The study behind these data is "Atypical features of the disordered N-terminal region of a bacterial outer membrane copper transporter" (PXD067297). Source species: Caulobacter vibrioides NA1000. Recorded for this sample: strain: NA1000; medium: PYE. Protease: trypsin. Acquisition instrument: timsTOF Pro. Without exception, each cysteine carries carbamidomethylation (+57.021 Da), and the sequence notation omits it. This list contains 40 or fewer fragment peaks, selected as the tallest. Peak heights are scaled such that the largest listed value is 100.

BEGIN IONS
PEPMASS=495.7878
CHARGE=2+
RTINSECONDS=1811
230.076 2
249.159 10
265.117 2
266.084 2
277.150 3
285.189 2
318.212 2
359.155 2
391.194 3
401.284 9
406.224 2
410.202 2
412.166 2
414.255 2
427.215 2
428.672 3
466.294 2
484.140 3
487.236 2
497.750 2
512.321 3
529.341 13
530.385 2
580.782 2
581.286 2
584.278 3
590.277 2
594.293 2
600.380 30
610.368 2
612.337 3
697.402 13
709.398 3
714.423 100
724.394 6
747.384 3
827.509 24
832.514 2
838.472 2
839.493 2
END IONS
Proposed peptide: YLNAQILR
Confidence in the match: near certain, 99%
Calculated mass: 989.5658 Da
Mass error: -4.8 ppm
Matched intensity: 75%
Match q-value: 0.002
From protein: Nitrogen assimilation regulatory protein ntrX (ntrX, A0A0H3C963)
Precursor neutral mass: 989.561 Da
Specificity: one end was not made by the enzyme
Assignments:
249.159,a2
277.150,b2
391.194,b3
401.284,y3
414.255,y7^2
512.321,y4-NH3
529.341,y4
600.380,y5
697.402,y6-NH3
714.423,y6
827.509,y7